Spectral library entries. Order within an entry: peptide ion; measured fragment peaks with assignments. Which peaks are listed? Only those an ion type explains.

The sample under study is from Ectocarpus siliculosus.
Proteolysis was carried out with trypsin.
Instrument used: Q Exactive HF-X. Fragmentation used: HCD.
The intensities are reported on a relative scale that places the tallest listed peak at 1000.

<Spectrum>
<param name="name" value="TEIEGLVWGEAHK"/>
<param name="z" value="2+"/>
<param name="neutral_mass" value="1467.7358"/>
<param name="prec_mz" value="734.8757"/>
<msms>
<peak mz="102.055" height="79" ion="Imm-E"/>
<peak mz="110.072" height="62" ion="Imm-H"/>
<peak mz="129.102" height="188" ion="y(1)-H2O+"/>
<peak mz="130.086" height="81" ion="y(1)-NH3+"/>
<peak mz="147.113" height="237" ion="y(1)+"/>
<peak mz="203.103" height="363" ion="a(2)+"/>
<peak mz="213.086" height="51" ion="b(2)-H2O+"/>
<peak mz="231.098" height="1000" ion="b(2)+"/>
<peak mz="284.171" height="125" ion="y(2)+"/>
<peak mz="300.156" height="157" ion="int. IEG"/>
<peak mz="344.182" height="193" ion="b(3)+"/>
<peak mz="355.209" height="97" ion="y(3)+"/>
<peak mz="413.241" height="41" ion="int. IEGL"/>
<peak mz="473.225" height="64" ion="b(4)+"/>
<peak mz="512.234" height="65" ion="b(5)-H2O+"/>
<peak mz="530.243" height="71" ion="b(5)+"/>
<peak mz="541.276" height="227" ion="y(5)+"/>
<peak mz="619.832" height="92" ion="y(11)++"/>
<peak mz="727.352" height="469" ion="y(6)+"/>
<peak mz="826.421" height="363" ion="y(7)+"/>
<peak mz="939.508" height="85" ion="y(8)+"/>
<peak mz="996.526" height="390" ion="y(9)+"/>
<peak mz="1107.563" height="67" ion="y(10)-H2O+"/>
<peak mz="1108.547" height="47" ion="y(10)-NH3+"/>
<peak mz="1125.573" height="342" ion="y(10)+"/>
<peak mz="1238.655" height="178" ion="y(11)+"/>
</msms>
</Spectrum>
Estimated probability: 99%

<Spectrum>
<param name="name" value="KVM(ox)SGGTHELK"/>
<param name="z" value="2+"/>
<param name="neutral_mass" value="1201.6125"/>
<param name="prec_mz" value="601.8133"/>
<msms>
<peak mz="84.082" height="395" ion="Imm-K-NH3"/>
<peak mz="86.097" height="19" ion="Imm-L/I"/>
<peak mz="101.108" height="80" ion="a(1)+"/>
<peak mz="102.056" height="52" ion="Imm-E"/>
<peak mz="110.072" height="76" ion="Imm-H"/>
<peak mz="129.103" height="1000" ion="y(1)-H2O+"/>
<peak mz="130.087" height="59" ion="y(1)-NH3+"/>
<peak mz="131.082" height="120" ion="int. GT-CO"/>
<peak mz="147.113" height="194" ion="y(1)+"/>
<peak mz="159.077" height="125" ion="int. GT"/>
<peak mz="200.176" height="41" ion="a(2)+"/>
<peak mz="210.161" height="29" ion="b(2)-H2O+"/>
<peak mz="211.144" height="33" ion="b(2)-NH3+"/>
<peak mz="228.171" height="84" ion="b(2)+"/>
<peak mz="242.187" height="35" ion="y(2)-H2O+"/>
<peak mz="260.197" height="238" ion="y(2)+"/>
<peak mz="311.209" height="40" ion="b(3)-CH4SO+"/>
<peak mz="357.200" height="19" ion="b(3)-H2O+"/>
<peak mz="371.230" height="62" ion="y(3)-H2O+"/>
<peak mz="375.207" height="27" ion="b(3)+"/>
<peak mz="389.242" height="51" ion="y(3)+"/>
<peak mz="398.695" height="34" ion="b(8)-H2O++"/>
<peak mz="399.184" height="25" ion="b(8)-NH3++"/>
<peak mz="407.698" height="203" ion="b(8)++"/>
<peak mz="456.235" height="20" ion="y(9)-CH4SO++"/>
<peak mz="463.710" height="51" ion="b(9)-NH3++"/>
<peak mz="472.219" height="601" ion="b(9)++"/>
<peak mz="488.229" height="37" ion="y(9)++"/>
<peak mz="505.768" height="36" ion="y(10)-CH4SO++"/>
<peak mz="526.298" height="37" ion="y(4)+"/>
<peak mz="528.762" height="186" ion="b(10)++"/>
<peak mz="537.766" height="92" ion="y(10)++"/>
<peak mz="569.815" height="374" ion="prec-CH4SO++"/>
<peak mz="592.810" height="146" ion="prec-H2O++"/>
<peak mz="593.306" height="177" ion="prec-NH3++"/>
<peak mz="677.327" height="23" ion="b(7)+"/>
<peak mz="684.369" height="23" ion="y(6)+"/>
<peak mz="741.396" height="58" ion="y(7)+"/>
<peak mz="750.392" height="32" ion="b(8)-CH4SO+"/>
<peak mz="814.388" height="44" ion="b(8)+"/>
<peak mz="828.422" height="146" ion="y(8)+"/>
<peak mz="879.434" height="71" ion="b(9)-CH4SO+"/>
<peak mz="911.461" height="183" ion="y(9)-CH4SO+"/>
<peak mz="943.428" height="95" ion="b(9)+"/>
<peak mz="975.458" height="180" ion="y(9)+"/>
<peak mz="992.517" height="28" ion="b(10)-CH4SO+"/>
<peak mz="1010.531" height="75" ion="y(10)-CH4SO+"/>
<peak mz="1056.510" height="37" ion="b(10)+"/>
<peak mz="1074.526" height="113" ion="y(10)+"/>
</msms>
</Spectrum>
Estimated probability: 99%

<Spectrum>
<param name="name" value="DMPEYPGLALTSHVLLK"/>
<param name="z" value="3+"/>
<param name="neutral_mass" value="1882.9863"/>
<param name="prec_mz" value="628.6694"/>
<msms>
<peak mz="130.086" height="158" ion="y(1)-NH3+"/>
<peak mz="136.076" height="1000" ion="Imm-Y"/>
<peak mz="147.113" height="300" ion="y(1)+"/>
<peak mz="187.144" height="71" ion="y(3)++"/>
<peak mz="219.080" height="901" ion="a(2)+"/>
<peak mz="247.075" height="128" ion="b(2)+"/>
<peak mz="260.196" height="162" ion="y(2)+"/>
<peak mz="268.166" height="158" ion="int. PGL"/>
<peak mz="318.145" height="59" ion="int. YPG"/>
<peak mz="339.203" height="154" ion="int. PGLA"/>
<peak mz="373.279" height="112" ion="y(3)+"/>
<peak mz="390.166" height="521" ion="int. PEY"/>
<peak mz="399.243" height="67" ion="y(7)++"/>
<peak mz="452.287" height="65" ion="int. PGLAL"/>
<peak mz="544.240" height="164" ion="int. PEYPG"/>
<peak mz="546.647" height="211" ion="y(15)+++"/>
<peak mz="624.888" height="568" ion="y(12)++"/>
<peak mz="657.325" height="215" ion="int. PEYPGL"/>
<peak mz="696.444" height="210" ion="y(6)+"/>
<peak mz="706.419" height="293" ion="y(13)++"/>
<peak mz="797.488" height="425" ion="y(7)+"/>
<peak mz="819.474" height="115" ion="y(15)++"/>
<peak mz="910.570" height="255" ion="y(8)+"/>
<peak mz="981.613" height="272" ion="y(9)+"/>
<peak mz="1151.718" height="130" ion="y(11)+"/>
<peak mz="1248.769" height="333" ion="y(12)+"/>
</msms>
</Spectrum>
Estimated probability: 99%

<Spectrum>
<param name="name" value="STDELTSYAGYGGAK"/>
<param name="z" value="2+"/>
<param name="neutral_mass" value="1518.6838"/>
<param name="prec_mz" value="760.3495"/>
<msms>
<peak mz="129.102" height="589" ion="y(1)-H2O+"/>
<peak mz="130.087" height="102" ion="y(1)-NH3+"/>
<peak mz="136.076" height="161" ion="Imm-Y"/>
<peak mz="147.113" height="255" ion="y(1)+"/>
<peak mz="161.092" height="305" ion="a(2)+"/>
<peak mz="171.076" height="397" ion="b(2)-H2O+"/>
<peak mz="189.087" height="413" ion="b(2)+"/>
<peak mz="200.139" height="162" ion="y(2)-H2O+"/>
<peak mz="275.171" height="141" ion="y(3)+"/>
<peak mz="286.103" height="427" ion="b(3)-H2O+"/>
<peak mz="304.113" height="424" ion="b(3)+"/>
<peak mz="332.193" height="436" ion="y(4)+"/>
<peak mz="346.125" height="143" ion="int. TDE"/>
<peak mz="358.159" height="232" ion="int. DEL"/>
<peak mz="405.161" height="190" ion="a(4)+"/>
<peak mz="415.145" height="240" ion="b(4)-H2O+"/>
<peak mz="433.156" height="532" ion="b(4)+"/>
<peak mz="459.208" height="91" ion="int. TDEL"/>
<peak mz="478.229" height="146" ion="y(5)-NH3+"/>
<peak mz="495.256" height="316" ion="y(5)+"/>
<peak mz="518.246" height="130" ion="a(5)+"/>
<peak mz="528.229" height="110" ion="b(5)-H2O+"/>
<peak mz="546.238" height="103" ion="b(5)+"/>
<peak mz="552.278" height="469" ion="y(6)+"/>
<peak mz="623.315" height="525" ion="y(7)+"/>
<peak mz="629.280" height="93" ion="b(6)-H2O+"/>
<peak mz="786.378" height="405" ion="y(8)+"/>
<peak mz="873.409" height="610" ion="y(9)+"/>
<peak mz="974.457" height="1000" ion="y(10)+"/>
<peak mz="1087.542" height="278" ion="y(11)+"/>
<peak mz="1216.585" height="76" ion="y(12)+"/>
<peak mz="1331.613" height="114" ion="y(13)+"/>
</msms>
</Spectrum>
Estimated probability: 99%

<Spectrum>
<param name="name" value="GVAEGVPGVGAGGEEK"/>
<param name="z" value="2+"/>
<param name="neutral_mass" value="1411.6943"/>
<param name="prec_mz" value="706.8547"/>
<msms>
<peak mz="102.055" height="19" ion="Imm-E"/>
<peak mz="129.102" height="183" ion="a(2)+"/>
<peak mz="130.086" height="20" ion="y(1)-NH3+"/>
<peak mz="147.113" height="57" ion="y(1)+"/>
<peak mz="157.097" height="111" ion="b(2)+"/>
<peak mz="214.119" height="24" ion="int. GVG"/>
<peak mz="228.134" height="233" ion="b(3)+"/>
<peak mz="258.108" height="122" ion="int. AEG"/>
<peak mz="258.145" height="20" ion="y(2)-H2O+"/>
<peak mz="285.156" height="65" ion="int. GVGA"/>
<peak mz="286.141" height="21" ion="int. EGV"/>
<peak mz="311.171" height="35" ion="int. GVPG"/>
<peak mz="329.182" height="80" ion="a(4)+"/>
<peak mz="357.176" height="66" ion="b(4)+"/>
<peak mz="386.203" height="42" ion="a(5)+"/>
<peak mz="414.196" height="103" ion="b(5)+"/>
<peak mz="450.724" height="99" ion="y(10)++"/>
<peak mz="485.272" height="154" ion="a(6)+"/>
<peak mz="495.256" height="72" ion="b(6)-H2O+"/>
<peak mz="513.267" height="73" ion="b(6)+"/>
<peak mz="519.242" height="47" ion="y(5)+"/>
<peak mz="590.278" height="21" ion="y(6)+"/>
<peak mz="593.292" height="28" ion="y(13)++"/>
<peak mz="647.298" height="106" ion="y(7)+"/>
<peak mz="746.364" height="29" ion="y(8)+"/>
<peak mz="803.385" height="48" ion="y(9)+"/>
<peak mz="882.428" height="63" ion="y(10)-H2O+"/>
<peak mz="900.441" height="1000" ion="y(10)+"/>
<peak mz="999.515" height="30" ion="y(11)+"/>
<peak mz="1056.531" height="85" ion="y(12)+"/>
<peak mz="1185.571" height="23" ion="y(13)+"/>
</msms>
</Spectrum>
Estimated probability: 99%